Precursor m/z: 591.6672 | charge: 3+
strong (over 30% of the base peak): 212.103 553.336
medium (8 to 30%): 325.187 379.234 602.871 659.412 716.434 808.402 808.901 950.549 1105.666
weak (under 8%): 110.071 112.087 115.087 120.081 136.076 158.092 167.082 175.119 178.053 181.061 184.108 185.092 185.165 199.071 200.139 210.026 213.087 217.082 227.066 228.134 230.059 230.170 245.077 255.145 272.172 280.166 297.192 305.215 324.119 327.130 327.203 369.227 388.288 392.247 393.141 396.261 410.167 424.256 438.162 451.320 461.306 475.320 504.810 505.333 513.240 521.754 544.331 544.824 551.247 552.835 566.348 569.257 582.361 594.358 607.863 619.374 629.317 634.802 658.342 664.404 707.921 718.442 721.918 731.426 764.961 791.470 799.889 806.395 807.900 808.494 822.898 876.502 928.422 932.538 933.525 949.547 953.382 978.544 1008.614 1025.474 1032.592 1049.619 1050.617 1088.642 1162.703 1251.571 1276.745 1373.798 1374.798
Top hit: EDPNLVPSISNK[+304.2071]R
How sure: near certain, 99%
Molecular formula: C70[13C]7H130N20[15N]2O25 | Calculated monoisotopic mass: 1771.9753 Da | Measured neutral mass: 1771.980 Da | Order not fixed by the main ion series: E1-D2, S8-I9, S10-K12
Assignments: 112.087: Imm-R-NH3, 158.092: y1-NH3, 167.082: PS-H2O internal, 175.119: y1, 184.108: PN-CO internal, 185.092: PS internal, 200.139: NL-CO internal, 212.103: PN internal, 213.087: DP internal, 217.082: a2, 227.066: b2-H2O, 228.134: NL internal, 245.077: b2, 305.215: cleaved tag, 324.119: b3-H2O, 325.187: PNL internal, 327.130: DPN internal, 327.203: NLV internal, 424.256: PNLV internal, 438.162: b4-H2O, 504.810: y6++, 544.331: y7-H2O++, 544.824: y7-NH3++, 551.247: b5-H2O, 553.336: y7++, 569.257: b5, 594.358: y8-NH3++, 602.871: y8++, 659.412: y9++, 707.921: y10-NH3++, 716.434: y10++, 764.961: y11++, 791.470: y4-NH3, 808.494: y4, 1008.614: y6, 1088.642: y7-NH3, 1105.666: y7

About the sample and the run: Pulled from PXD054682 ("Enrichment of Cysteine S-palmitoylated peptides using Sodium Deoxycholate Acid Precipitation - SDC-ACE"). Species listed for the study: Acyrthosiphon pisum and Mus musculus. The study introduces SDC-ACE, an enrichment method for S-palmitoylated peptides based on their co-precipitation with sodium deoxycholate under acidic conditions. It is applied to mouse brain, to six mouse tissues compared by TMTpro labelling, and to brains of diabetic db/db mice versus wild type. Sample details: material: tissue membrane protein fraction (pooled TMT mix of six tissues); tmt channels: kidney, heart, brain, liver, brown adipose tissue, white adipose tissue (2 replicates each), tissue mixture; extract: SDC-ACE enriched de-palmitoylated peptides; method: TMTpro labelling, high pH RP fractionation, Orbitrap Exploris 480, HCD; fraction: high pH fraction 04. The protein sample was treated with trypsin for digestion. Frag. method: HCD.